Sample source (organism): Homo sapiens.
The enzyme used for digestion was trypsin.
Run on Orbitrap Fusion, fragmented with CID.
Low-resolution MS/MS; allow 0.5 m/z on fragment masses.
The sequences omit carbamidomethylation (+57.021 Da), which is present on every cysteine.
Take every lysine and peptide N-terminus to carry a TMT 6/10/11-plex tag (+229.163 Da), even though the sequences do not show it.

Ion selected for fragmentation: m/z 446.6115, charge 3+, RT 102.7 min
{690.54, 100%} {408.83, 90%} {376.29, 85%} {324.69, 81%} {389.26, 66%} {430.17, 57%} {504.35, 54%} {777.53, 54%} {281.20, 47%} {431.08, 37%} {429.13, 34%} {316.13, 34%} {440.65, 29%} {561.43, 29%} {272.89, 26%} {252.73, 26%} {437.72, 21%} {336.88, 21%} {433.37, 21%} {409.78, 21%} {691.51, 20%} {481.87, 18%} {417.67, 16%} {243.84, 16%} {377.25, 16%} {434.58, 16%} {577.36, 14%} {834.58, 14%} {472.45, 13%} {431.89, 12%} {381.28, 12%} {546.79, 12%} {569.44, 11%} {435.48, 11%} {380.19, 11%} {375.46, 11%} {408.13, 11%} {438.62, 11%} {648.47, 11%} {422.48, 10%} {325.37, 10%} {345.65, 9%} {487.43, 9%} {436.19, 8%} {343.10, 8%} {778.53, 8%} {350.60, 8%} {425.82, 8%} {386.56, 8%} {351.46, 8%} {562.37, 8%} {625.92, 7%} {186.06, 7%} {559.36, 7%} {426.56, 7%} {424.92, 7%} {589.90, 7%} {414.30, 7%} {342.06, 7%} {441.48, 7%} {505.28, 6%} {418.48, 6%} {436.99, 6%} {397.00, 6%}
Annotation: y2++ (252.73); y3++ (281.20); y4++ (324.69); b4-H2O++ (336.88); y1 (376.29); y5++ (381.28); b5++ (389.26); b6-H2O++ (408.83); prec-H2O+++ (440.65); y2 (504.35); y2 13C (505.28); b3-H2O (559.36); y3 (561.43); y3 13C (562.37); b3 (577.36); y4 (648.47); b4 (690.54); b4 13C (691.51); b5 (777.53); b5 13C (778.53); b6 (834.58)
Assignment: FVTISGQK (almost certain)
PTMs: only the fixed ones; Elemental formula: C56[13C]8H106N12[15N]2O16; Monoisotopic mass: 1336.8120 Da; Explained intensity: 57%; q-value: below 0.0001; Taxon: Homo sapiens; Precursor neutral mass: 1336.813 Da; Residues the ladder does not order: F1-T3